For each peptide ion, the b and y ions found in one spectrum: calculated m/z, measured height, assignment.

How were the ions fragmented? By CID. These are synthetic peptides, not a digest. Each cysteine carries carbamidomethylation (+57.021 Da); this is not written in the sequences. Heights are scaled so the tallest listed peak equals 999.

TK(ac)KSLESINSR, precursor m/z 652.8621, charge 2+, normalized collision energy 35
(262.151 20) = y2,(272.160 280) = b2,(376.194 80) = y3,(400.255 70) = b3,(487.287 90) = b4,(489.278 60) = y4,
(517.285 390) = y9^2,(576.310 330) = y5,(600.372 110) = b5,(602.338 140) = y10^2,(705.353 240) = y6,(729.414 140) = b6,
(816.446 30) = b7,(818.437 240) = y7,(905.469 999) = y8,(929.530 30) = b8,(1033.564 619) = y9,(1043.573 30) = b9,
(1130.605 10) = b10

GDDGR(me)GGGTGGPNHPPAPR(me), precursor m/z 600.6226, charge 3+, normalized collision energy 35
(189.135 10) = y1,(227.642 20) = y4^2,(276.169 250) = y5^2,(286.187 20) = y2,(343.646 10) = b8^2,(345.104 40) = b4,
(357.224 20) = y3,(394.170 50) = b9^2,(450.246 20) = y8^2,(451.192 30) = b11^2,(454.277 260) = y4,(478.757 30) = y9^2,
(499.718 170) = b12^2,(507.267 60) = y10^2,(515.221 20) = b5,(551.330 999) = y5,(556.739 60) = b13^2,(557.791 20) = y11^2,
(572.242 30) = b6,(586.302 120) = y12^2,(614.813 20) = y13^2,(625.269 390) = b14^2,(643.323 70) = y14^2,(673.795 120) = b15^2,
(688.389 40) = y6,(757.840 40) = b17^2,(787.333 50) = b9,(802.432 10) = y7,(806.367 20) = b18^2,(814.406 30) = y17^2,
(844.354 40) = b10,(901.376 80) = b11,(956.506 10) = y9,(1013.528 30) = y10,(1112.472 90) = b13,(1114.575 20) = y11,
(1249.530 50) = b14

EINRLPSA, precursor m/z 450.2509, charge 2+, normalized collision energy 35
(177.087 25) = y2,(243.134 51) = b2,(274.140 999) = y3,(357.177 13) = b3,(362.211 76) = b6^2,(385.730 25) = y7^2,
(387.224 177) = y4,(405.727 190) = b7^2,(513.278 51) = b4,(543.325 51) = y5,(626.362 329) = b5,(657.368 202) = y6

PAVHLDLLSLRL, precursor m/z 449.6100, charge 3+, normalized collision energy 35
(169.097 20) = b2,(201.147 20) = y3^2,(203.116 20) = b4^2,(244.663 30) = y4^2,(259.658 40) = b5^2,(288.203 50) = y2,
(301.205 50) = y5^2,(317.171 619) = b6^2,(357.747 20) = y6^2,(373.713 579) = b7^2,(401.287 170) = y3,(405.224 160) = b4,
(415.261 30) = y7^2,(430.255 270) = b8^2,(471.803 20) = y8^2,(473.771 60) = b9^2,(488.319 999) = y4,(518.309 40) = b5,
(540.332 30) = y9^2,(589.866 70) = y10^2,(601.403 380) = y5,(608.364 40) = b11^2,(625.385 80) = y11^2,(633.336 150) = b6,
(714.487 170) = y6,(746.420 270) = b7,(829.514 100) = y7,(859.504 20) = b8

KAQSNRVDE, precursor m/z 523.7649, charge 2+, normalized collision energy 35
(200.139 40) = b2,(263.087 30) = y2,(328.198 20) = b3,(343.191 60) = b6^2,(392.725 90) = b7^2,(415.230 60) = b4,
(424.199 10) = y7^2,(450.238 999) = b8^2,(459.717 300) = y8^2,(518.257 10) = y4,(632.300 50) = y5,(685.374 20) = b6,
(719.332 210) = y6,(784.442 10) = b7,(847.390 240) = y7,(899.469 20) = b8,(918.428 470) = y8